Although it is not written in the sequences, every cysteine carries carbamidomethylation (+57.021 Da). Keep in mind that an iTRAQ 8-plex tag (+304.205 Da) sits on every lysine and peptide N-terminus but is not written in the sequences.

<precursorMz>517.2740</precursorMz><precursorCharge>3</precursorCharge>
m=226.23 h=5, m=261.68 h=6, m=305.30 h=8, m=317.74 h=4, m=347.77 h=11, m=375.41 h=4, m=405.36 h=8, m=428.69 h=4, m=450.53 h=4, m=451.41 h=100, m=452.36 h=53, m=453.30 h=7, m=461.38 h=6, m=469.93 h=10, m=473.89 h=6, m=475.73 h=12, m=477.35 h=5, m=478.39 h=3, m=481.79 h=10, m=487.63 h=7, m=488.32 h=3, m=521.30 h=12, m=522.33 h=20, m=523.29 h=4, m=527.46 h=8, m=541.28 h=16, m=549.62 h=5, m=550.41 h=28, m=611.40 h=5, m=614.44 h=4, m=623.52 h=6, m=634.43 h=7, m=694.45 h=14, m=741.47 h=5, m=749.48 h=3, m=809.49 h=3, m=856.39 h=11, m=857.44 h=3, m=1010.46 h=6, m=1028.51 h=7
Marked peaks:
y1++	226.23
y3++	347.77
y4++	405.36
b4++	428.69
y1	451.41
b5-H2O++	477.35
b6-H2O++	541.28
b6++	550.41
y3	694.45
b3	741.47
y4	809.49
b4	856.39
b4 isotope	857.44
Ranking:
  YCLDDQK - high, 95%
Mods: only the fixed ones
Molecular formula: C53[13C]14H108N16[15N]2O21S
Calculated mass: 1548.8068 Da
Source protein: MDM2 binding protein (Mtbp, A0A8I5Y8Y0)

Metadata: The sample under study is from Rattus rattus. Sample conditions: material: INS-1E insulinoma cells; strain: INS-1E. Proteolytic enzyme: trypsin. Run on LTQ Orbitrap Velos, fragmented with CID. Fragment m/z values are accurate only to about 0.5.